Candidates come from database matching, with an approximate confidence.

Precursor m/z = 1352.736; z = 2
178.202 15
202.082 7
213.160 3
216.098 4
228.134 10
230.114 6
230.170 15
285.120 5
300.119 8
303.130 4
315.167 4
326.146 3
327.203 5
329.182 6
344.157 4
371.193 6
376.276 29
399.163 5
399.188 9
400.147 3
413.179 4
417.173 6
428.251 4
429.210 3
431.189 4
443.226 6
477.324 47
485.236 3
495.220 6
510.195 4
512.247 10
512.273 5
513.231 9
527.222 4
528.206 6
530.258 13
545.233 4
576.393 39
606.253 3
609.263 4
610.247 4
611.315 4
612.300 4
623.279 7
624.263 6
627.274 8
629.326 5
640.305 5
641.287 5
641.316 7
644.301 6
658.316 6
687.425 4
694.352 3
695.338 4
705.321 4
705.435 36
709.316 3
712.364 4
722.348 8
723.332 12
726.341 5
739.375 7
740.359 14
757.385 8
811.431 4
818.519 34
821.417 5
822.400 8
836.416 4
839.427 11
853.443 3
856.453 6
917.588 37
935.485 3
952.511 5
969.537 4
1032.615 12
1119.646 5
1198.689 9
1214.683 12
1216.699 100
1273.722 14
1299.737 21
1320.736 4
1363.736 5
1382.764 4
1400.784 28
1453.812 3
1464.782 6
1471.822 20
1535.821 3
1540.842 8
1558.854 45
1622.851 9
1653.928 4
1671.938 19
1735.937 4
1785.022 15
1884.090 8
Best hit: LNSNTQVVLLSATM(ox)PSDVLEVTK(tmt)
Posterior probability: 99%
Alternative assignments: n/a
Molecular formula: C114[13C]4H203N28[15N]O40S; Bonds covered: 21 of 22; From protein: Eukaryotic initiation factor 4A-I (Eif4a1, P60843); Species: Mus musculus; Precursor neutral mass: 2703.457 Da; Stretches of unproven order: L1-N2
Fragment annotation: y9 = 1216.70, y2 = 477.32, y13-64 = 1558.85, y3 = 576.39, y6 = 917.59, y4 = 705.44, y5 = 818.52, y1 = 376.28, y11-64 = 1400.78, y10-64 = 1299.74, y12-64 = 1471.82, y14-64 = 1671.94, intact tag = 230.17, y15-64 = 1785.02, b7-17 = 740.36, b5 = 530.26, y7 = 1032.62, b8-17 = 839.43, b5-18 = 512.25, b2 = 228.13, internal PSDV = 399.19, y13 = 1622.85, b5-17 = 513.23, y9-18 = 1198.69, y16-64 = 1884.09, b7 = 757.39, internal PSD = 300.12, internal NS = 202.08, internal PSDVLE = 641.32, b7-18 = 739.38, internal TQ = 230.11, internal NTQV = 443.23, internal TQV = 329.18, internal NSNT = 417.17, b6 = 658.32, b8 = 856.45, y11 = 1464.78, b9-17 = 952.51, internal PSDVL = 512.27, internal QVV = 327.20, b6-18 = 640.31, y10 = 1363.74, b6-17 = 641.29, y8 = 1119.65, internal SNT-18 = 285.12, internal NTQ = 344.16, y4-18 = 687.43, b3 = 315.17, internal SNTQ = 431.19, internal SNT = 303.13, internal NT = 216.10, precursor-64^2+ = 1320.74, internal TQVV = 428.25, b9 = 969.54, y14 = 1735.94, internal NTQ-18 = 326.15, y12 = 1535.82, internal VL = 213.16, b4 = 429.21

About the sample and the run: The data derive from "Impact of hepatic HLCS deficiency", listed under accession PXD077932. The sample was prepared from Mus musculus. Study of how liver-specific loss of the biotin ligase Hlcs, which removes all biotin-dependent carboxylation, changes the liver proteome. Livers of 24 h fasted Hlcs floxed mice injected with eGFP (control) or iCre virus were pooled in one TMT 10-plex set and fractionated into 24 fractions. Sample details: run type: fraction series; material: liver; genotype: Hlcs floxed; time: 24 h fasted; tmt mix: eGFP-injected control and iCre-injected Hlcs liver knockout; fraction: 1. The peptides result from digestion with trypsin. Run on Orbitrap Fusion Lumos, fragmented with HCD.